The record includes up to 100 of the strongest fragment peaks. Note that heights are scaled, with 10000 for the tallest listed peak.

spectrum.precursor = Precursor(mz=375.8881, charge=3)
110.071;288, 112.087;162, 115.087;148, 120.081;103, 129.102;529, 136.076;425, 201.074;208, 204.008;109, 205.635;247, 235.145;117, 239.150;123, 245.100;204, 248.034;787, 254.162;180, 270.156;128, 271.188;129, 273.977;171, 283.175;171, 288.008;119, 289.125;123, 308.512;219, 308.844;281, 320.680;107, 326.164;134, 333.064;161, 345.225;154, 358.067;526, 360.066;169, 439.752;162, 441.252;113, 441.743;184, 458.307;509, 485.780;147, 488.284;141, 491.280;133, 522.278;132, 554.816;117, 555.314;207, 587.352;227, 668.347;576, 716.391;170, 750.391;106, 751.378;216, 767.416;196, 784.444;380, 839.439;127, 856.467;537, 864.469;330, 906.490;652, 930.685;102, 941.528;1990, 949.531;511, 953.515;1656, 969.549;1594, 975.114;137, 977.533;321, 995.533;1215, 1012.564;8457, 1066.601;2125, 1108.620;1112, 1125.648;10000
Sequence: RPREEVRAL
P(correct): 0.90
PTMs: none; Elemental formula: C47H84N18O14; Calculated monoisotopic mass: 1124.6414 Da; Precursor error: +0.9 ppm; Explained intensity: 38%; Source protein: Chromodomain-helicase-DNA-binding protein 7 (CHD7, Q9P2D1); Location: 1943-1951; Organism: Homo sapiens; Neutral mass: 1124.642 Da
Labelled peaks:
ion	m/z
Imm-R-NH3	112.087
b3^2	205.635
b2	254.162
b4^2	270.156
b5-NH3^2	326.164
y4	458.307
b4-NH3	522.278
y5	587.352
b5	668.347
y6	716.391
b6-NH3	750.391
b6	767.416
b7-NH3	906.490
y8	969.549
b8-NH3	977.533
p	1125.648

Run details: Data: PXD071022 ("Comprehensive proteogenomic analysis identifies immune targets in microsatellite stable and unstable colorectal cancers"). The sample was taken from Homo sapiens. Sample preparation did not include digestion with a protease. These spectra were measured on Orbitrap Ascend.